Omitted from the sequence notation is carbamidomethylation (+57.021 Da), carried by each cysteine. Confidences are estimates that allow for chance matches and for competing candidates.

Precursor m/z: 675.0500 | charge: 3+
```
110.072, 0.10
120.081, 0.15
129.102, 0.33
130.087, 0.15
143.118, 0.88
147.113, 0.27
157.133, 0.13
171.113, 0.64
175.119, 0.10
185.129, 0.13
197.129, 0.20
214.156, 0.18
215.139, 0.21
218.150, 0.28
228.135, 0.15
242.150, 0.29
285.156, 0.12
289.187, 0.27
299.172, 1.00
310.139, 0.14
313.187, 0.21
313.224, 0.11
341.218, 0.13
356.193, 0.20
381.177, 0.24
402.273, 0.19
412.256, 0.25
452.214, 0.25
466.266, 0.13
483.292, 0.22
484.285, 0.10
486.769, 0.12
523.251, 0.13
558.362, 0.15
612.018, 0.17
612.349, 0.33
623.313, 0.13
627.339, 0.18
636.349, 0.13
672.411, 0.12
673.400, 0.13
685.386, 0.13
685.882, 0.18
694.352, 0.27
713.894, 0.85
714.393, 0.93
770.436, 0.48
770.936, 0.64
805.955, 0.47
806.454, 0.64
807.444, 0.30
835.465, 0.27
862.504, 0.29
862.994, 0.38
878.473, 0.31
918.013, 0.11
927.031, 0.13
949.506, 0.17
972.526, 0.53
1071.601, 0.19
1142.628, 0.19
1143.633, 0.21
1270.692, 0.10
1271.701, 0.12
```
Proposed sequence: AVQLAIGVQAVHYNGVLAAK picked at isotope +1, probability 75% / AVQLAIGVQ(deam)AVHYNGVLAAK, probability 15%
Source protein: Protein 4.2 (EPB42, P16452); Location: 506-525; Neutral mass: 2022.128 Da (M+1 peak)
Annotation, taking the likeliest candidate:
110.072 → immonium H
129.102 → y1-18
130.087 → y1-17
143.118 → a2
147.113 → y1
157.133 → int(LA-28)
171.113 → b2
185.129 → int(LA)
214.156 → int(QL-28)
218.150 → y2
228.135 → int(VQ)
242.150 → int(QL)
285.156 → int(GVQ)
289.187 → y3
299.172 → b3
313.187 → int(QLA)
341.218 → int(VQL)
356.193 → int(GVQA)
402.273 → y4
412.256 → b4
466.266 → b5-17
483.292 → b5
486.769 → y9^2+
558.362 → y6
627.339 → y12-17^2+
672.411 → y7
685.386 → y13^2+
685.882 → y13^2+ isotope
713.894 → y14^2+
714.393 → y14^2+ isotope
770.436 → y15^2+
770.936 → y15^2+ isotope
805.955 → y16^2+
806.454 → y16^2+ isotope
835.465 → y8
862.504 → y17^2+
918.013 → y18-17^2+
972.526 → y9
1071.601 → y10
1142.628 → y11
1143.633 → y11 isotope
1270.692 → y12
1271.701 → y12 isotope

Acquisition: In terms of species, the sample is from Homo sapiens. Enzyme used for proteolysis: trypsin. Fragment ions were generated by HCD.